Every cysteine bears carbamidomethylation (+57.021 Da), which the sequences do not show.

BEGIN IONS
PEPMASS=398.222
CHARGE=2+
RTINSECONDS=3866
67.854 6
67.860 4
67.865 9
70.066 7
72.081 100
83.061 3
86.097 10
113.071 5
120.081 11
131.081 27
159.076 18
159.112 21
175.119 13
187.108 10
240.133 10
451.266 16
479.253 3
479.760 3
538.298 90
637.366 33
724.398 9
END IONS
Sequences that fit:
1. ASVSYLR (near certain, 99%)
PTMs: none; Explained intensity: 87%; Bond coverage: 5 of 6; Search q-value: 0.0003; Protein match: Outer-membrane porin E (oprE, Q88R99); Species: Pseudomonas putida; Residues the ladder does not order: Y5-L6
Assignments:
175.119: y1+
451.266: y3+
538.298: y4+
637.366: y5+
724.398: y6+
159.076: b2+
240.133: b3-H2O+
131.081: a2+
159.112: internal SV-CO
187.108: internal SV
72.081: immonium V
86.097: immonium L/I

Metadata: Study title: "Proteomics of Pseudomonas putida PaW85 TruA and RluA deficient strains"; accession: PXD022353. In terms of species, the sample is from Pseudomonas putida KT2440. Experimental condition: strain: PaW85 (KT2440 isogenic); material: whole cells; genotype: wild type; medium: M9 glucose + casamino acids; time: mid-log phase. Enzyme used for proteolysis: trypsin. Instrument used: LTQ Orbitrap XL.